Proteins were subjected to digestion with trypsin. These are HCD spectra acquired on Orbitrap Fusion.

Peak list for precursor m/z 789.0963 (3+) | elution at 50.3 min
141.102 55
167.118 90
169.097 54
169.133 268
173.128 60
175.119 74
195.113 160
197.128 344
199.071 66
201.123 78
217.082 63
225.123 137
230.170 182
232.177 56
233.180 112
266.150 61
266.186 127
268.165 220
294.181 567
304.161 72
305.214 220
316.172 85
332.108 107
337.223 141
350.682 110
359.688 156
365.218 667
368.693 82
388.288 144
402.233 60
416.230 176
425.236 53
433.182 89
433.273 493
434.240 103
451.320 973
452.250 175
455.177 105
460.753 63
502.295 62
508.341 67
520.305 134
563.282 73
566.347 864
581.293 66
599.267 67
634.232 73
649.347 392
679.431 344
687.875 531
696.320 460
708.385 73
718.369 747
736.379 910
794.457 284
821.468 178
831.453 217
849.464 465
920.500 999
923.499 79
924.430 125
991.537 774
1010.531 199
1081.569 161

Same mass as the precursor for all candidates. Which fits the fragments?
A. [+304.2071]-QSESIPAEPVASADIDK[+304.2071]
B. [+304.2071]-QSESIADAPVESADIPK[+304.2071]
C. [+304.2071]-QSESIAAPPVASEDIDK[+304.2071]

Final answer: C, [+304.2071]-QSESIAAPPVASEDIDK[+304.2071]. How many b and y ions does each candidate match? 10 for A, 8 for B and 15 for C.

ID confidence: 99%
Annotation: 141.102 internal-AP-CO | 167.118 internal-PP-CO | 169.097 internal-AP | 169.133 internal-PV-CO | 173.128 internal-SI-CO | 195.113 internal-PP | 197.128 internal-PV | 199.071 internal-SE-H2O | 201.123 internal-SI | 217.082 internal-SE | 266.150 internal-APP | 268.165 internal-PVA | 294.181 internal-PPV | 305.214 cleaved tag | 332.108 internal-SED | 365.218 internal-APPV | 433.273 b1 | 451.320 y1 | 452.250 internal-PPVAS | 502.295 b2-H2O | 520.305 b2 | 566.347 y2 | 581.293 internal-PPVASE | 599.267 internal-PVASED | 649.347 b3 | 679.431 y3 | 687.875 y10++ | 708.385 a4 | 718.369 b4-H2O | 736.379 b4 | 794.457 y4 | 821.468 a5 | 831.453 b5-H2O | 849.464 b5 | 920.500 b6 | 923.499 y5 | 991.537 b7 | 1010.531 y6 | 1081.569 y7